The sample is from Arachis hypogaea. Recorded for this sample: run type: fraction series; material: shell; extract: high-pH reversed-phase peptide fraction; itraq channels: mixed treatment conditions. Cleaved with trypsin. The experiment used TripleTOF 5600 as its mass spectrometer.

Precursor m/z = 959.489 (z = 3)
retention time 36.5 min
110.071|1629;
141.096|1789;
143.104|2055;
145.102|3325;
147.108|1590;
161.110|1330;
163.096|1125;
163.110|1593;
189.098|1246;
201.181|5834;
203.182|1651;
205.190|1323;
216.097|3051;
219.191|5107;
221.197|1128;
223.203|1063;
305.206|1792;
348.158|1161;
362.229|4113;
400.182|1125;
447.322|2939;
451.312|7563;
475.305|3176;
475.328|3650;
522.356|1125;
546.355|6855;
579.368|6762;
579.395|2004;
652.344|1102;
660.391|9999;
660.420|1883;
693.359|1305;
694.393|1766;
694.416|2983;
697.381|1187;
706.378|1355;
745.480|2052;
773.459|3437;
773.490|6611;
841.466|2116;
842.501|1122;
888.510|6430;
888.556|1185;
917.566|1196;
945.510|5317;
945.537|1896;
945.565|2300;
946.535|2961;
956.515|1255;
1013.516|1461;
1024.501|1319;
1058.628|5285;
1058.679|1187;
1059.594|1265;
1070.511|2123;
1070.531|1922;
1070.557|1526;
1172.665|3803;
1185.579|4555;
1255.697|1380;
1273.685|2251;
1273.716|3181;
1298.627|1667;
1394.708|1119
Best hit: [+304.2054]-GLAGGLN[+0.9840]GLNTSSMIDGGDFDGAK[+304.2054]
Assignment confidence: 0.99
Not ruled out: n/a
Modified residues: an iTRAQ 8-plex tag on the N-terminus, deamidation on N7 and an iTRAQ 8-plex tag on K24; Monoisotopic mass: 2875.4483 Da; Share of listed intensity explained: 51%; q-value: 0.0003; Order not shown by the fragments: L2-A3, S12-M14
Peak annotations: int. NT at 216.097 | b1 at 362.229 | int. N[+0.9840]GLN at 400.182 | a2 at 447.322 | y1 at 451.312 | y2 at 522.356 | b3 at 546.355 | y3 at 579.368 | b5 at 660.391 | y4 at 694.393 | b6 at 773.490 | y5 at 841.466 | b7 at 888.510 | b8 at 945.537 | y6 at 956.515 | y7 at 1013.516 | b9 at 1058.628 | y8 at 1070.531 | b10 at 1172.665 | y9 at 1185.579 | b11-H2O at 1255.697 | b11 at 1273.716 | y10 at 1298.627